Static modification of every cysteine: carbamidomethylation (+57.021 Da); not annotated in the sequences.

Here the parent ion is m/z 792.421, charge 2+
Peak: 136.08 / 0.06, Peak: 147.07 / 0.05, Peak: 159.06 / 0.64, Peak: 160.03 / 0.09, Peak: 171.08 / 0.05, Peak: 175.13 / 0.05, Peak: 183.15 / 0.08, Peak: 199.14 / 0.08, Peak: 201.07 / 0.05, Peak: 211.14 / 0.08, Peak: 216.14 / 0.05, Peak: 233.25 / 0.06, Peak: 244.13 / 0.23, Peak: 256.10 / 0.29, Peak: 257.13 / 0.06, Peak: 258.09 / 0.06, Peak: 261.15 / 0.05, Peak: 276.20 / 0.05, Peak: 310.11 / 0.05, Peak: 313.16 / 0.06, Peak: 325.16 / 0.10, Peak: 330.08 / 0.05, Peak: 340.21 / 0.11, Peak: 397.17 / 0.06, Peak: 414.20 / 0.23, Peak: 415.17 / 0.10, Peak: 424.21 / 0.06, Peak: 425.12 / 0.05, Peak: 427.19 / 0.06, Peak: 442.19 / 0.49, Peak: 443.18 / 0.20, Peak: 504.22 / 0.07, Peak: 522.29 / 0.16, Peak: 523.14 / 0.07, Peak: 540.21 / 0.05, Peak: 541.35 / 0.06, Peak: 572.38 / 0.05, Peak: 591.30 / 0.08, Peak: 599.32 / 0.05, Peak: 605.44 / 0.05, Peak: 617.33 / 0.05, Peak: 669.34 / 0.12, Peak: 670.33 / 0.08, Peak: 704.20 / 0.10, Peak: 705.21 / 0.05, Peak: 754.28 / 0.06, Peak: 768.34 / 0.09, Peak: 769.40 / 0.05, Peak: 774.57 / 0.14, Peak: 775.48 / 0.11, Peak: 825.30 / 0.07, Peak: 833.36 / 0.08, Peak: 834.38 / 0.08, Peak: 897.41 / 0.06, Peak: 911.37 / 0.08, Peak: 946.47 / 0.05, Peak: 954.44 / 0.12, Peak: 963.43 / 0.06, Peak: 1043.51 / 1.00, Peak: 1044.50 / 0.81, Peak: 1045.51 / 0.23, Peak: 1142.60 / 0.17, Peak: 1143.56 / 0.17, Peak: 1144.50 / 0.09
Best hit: (fo)-GIGWVPIESLEVEK
Probability: 70%
Ions assigned:
Peak: 136.08 / 0.06 (unassigned), Peak: 147.07 / 0.05 (y1), Peak: 159.06 / 0.64 (W immonium), Peak: 160.03 / 0.09 (unassigned), Peak: 171.08 / 0.05 (a2), Peak: 175.13 / 0.05 (unassigned), Peak: 183.15 / 0.08 (unassigned), Peak: 199.14 / 0.08 (b2), Peak: 201.07 / 0.05 (unassigned), Peak: 211.14 / 0.08 (unassigned), Peak: 216.14 / 0.05 (unassigned), Peak: 233.25 / 0.06 (unassigned), Peak: 244.13 / 0.23 (unassigned), Peak: 256.10 / 0.29 (b3), Peak: 257.13 / 0.06 (unassigned), Peak: 258.09 / 0.06 (unassigned), Peak: 261.15 / 0.05 (unassigned), Peak: 276.20 / 0.05 (y2), Peak: 310.11 / 0.05 (unassigned), Peak: 313.16 / 0.06 (unassigned), Peak: 325.16 / 0.10 (unassigned), Peak: 330.08 / 0.05 (unassigned), Peak: 340.21 / 0.11 (unassigned), Peak: 397.17 / 0.06 (unassigned), Peak: 414.20 / 0.23 (a4), Peak: 415.17 / 0.10 (unassigned), Peak: 424.21 / 0.06 (b4-H2O), Peak: 425.12 / 0.05 (unassigned), Peak: 427.19 / 0.06 (unassigned), Peak: 442.19 / 0.49 (b4), Peak: 443.18 / 0.20 (b4 13C), Peak: 504.22 / 0.07 (y4), Peak: 522.29 / 0.16 (y9++), Peak: 523.14 / 0.07 (unassigned), Peak: 540.21 / 0.05 (unassigned), Peak: 541.35 / 0.06 (b5), Peak: 572.38 / 0.05 (unassigned), Peak: 591.30 / 0.08 (unassigned), Peak: 599.32 / 0.05 (y5-H2O), Peak: 605.44 / 0.05 (unassigned), Peak: 617.33 / 0.05 (y5), Peak: 669.34 / 0.12 (unassigned), Peak: 670.33 / 0.08 (unassigned), Peak: 704.20 / 0.10 (unassigned), Peak: 705.21 / 0.05 (unassigned), Peak: 754.28 / 0.06 (unassigned), Peak: 768.34 / 0.09 (unassigned), Peak: 769.40 / 0.05 (unassigned), Peak: 774.57 / 0.14 (unassigned), Peak: 775.48 / 0.11 (unassigned), Peak: 825.30 / 0.07 (unassigned), Peak: 833.36 / 0.08 (y7), Peak: 834.38 / 0.08 (unassigned), Peak: 897.41 / 0.06 (unassigned), Peak: 911.37 / 0.08 (unassigned), Peak: 946.47 / 0.05 (y8), Peak: 954.44 / 0.12 (unassigned), Peak: 963.43 / 0.06 (unassigned), Peak: 1043.51 / 1.00 (y9), Peak: 1044.50 / 0.81 (y9 13C), Peak: 1045.51 / 0.23 (unassigned), Peak: 1142.60 / 0.17 (y10), Peak: 1143.56 / 0.17 (unassigned), Peak: 1144.50 / 0.09 (unassigned)

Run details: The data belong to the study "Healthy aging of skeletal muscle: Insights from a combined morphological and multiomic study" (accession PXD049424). The sample was sourced from Homo sapiens. Recorded for this sample: material: skeletal muscle biopsy; clinical group: healthy (no neuromuscular disorder); extract: whole tissue protein lysate, tryptic digest. Digestion was done with trypsin. The measurements used Orbitrap Fusion Lumos as the mass spectrometer and HCD for fragmentation. MS2 resolution: low (0.5 m/z tolerance).